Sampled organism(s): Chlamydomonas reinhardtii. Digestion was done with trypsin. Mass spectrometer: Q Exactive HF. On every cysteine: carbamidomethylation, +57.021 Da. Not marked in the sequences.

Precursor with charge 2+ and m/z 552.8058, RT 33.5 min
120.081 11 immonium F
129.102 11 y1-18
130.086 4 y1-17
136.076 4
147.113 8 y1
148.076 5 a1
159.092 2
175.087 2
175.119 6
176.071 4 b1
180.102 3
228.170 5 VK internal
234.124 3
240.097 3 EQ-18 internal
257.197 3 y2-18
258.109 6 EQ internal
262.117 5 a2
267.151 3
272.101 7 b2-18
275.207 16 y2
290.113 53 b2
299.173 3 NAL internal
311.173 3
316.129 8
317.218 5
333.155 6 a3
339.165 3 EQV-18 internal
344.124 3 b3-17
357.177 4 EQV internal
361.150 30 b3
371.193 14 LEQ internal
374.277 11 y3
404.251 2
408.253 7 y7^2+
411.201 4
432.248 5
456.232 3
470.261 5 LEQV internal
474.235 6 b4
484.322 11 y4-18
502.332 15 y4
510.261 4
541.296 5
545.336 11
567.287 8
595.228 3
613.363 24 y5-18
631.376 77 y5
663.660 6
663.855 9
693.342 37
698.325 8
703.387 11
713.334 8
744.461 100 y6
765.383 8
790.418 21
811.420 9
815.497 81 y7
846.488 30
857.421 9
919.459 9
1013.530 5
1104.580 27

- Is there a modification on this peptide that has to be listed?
  Yes, formylation on the N-terminus.

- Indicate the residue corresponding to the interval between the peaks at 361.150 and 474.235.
  The spacing of 113.085 matches leucine or isoleucine (L/I), whose residue mass is 113.084.

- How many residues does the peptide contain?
  9 residues long.

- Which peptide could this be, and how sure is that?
  - [+27.9949]-FNALEQVKK	0.85
- another sequence or form	0.15

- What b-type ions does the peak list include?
  b1, b2, b3 and b4.

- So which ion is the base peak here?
  At m/z 744.461 the ion is y6, which denotes the last 6 residues (LEQVKK), charge 1+.

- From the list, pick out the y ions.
  y1, y2, y3, y4, y5, y6 and y7.